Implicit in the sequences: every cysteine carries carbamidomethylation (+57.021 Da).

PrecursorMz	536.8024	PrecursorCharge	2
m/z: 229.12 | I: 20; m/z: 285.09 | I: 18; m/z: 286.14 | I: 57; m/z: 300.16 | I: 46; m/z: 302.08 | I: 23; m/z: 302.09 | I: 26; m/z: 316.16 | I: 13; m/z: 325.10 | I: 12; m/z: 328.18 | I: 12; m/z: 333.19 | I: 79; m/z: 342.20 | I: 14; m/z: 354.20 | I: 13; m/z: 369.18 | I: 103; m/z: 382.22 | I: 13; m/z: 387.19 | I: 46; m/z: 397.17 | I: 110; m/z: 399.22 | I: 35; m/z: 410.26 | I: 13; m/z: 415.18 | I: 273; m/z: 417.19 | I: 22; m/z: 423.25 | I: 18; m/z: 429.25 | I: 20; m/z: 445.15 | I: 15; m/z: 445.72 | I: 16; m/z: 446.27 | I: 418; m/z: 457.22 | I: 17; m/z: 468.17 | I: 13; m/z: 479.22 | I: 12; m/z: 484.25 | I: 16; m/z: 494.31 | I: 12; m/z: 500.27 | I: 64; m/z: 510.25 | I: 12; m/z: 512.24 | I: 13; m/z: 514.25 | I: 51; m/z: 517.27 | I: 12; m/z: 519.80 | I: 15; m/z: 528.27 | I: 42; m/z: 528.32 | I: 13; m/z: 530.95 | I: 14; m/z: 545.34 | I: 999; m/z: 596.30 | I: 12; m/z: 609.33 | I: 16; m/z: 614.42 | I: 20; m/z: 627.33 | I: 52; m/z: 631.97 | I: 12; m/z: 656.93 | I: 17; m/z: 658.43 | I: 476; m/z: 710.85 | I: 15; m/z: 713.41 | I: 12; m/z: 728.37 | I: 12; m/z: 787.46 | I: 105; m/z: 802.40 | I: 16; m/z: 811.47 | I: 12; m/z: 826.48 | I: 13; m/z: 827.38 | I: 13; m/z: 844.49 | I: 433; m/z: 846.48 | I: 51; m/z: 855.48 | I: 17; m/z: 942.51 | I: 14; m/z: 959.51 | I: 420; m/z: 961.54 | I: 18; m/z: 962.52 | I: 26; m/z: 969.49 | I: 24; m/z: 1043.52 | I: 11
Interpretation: IDGEIVITGR (0.99)
Mods: none | Calculated mass: 1071.5924 Da | Share of listed intensity explained: 83% | Backbone bonds with an ion: 7 of 9 | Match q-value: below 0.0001 | Species: Caulobacter vibrioides
Identified fragments:
y3	333.19
y4	446.27
y5	545.34
y6	658.43
y7	787.46
y8	844.49
y9	959.51
b2	229.12
b3	286.14
b4	415.18
b5	528.27
b6	627.33
y3-NH3	316.16
y4-NH3	429.25
y5-NH3	528.32
y8-H2O	826.48
b4-H2O	397.17
b5-H2O	510.25
b6-H2O	609.33
a4	387.19
a5	500.27
int(GEI)	300.16
int(EIV)	342.20
int(GEIV)	399.22

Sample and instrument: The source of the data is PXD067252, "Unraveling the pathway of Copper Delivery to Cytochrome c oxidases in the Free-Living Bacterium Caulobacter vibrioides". Sample from Caulobacter vibrioides NA1000. The sample: strain: NA1000; material: whole cells. The sample was digested using trypsin. Instrument of acquisition: timsTOF Pro.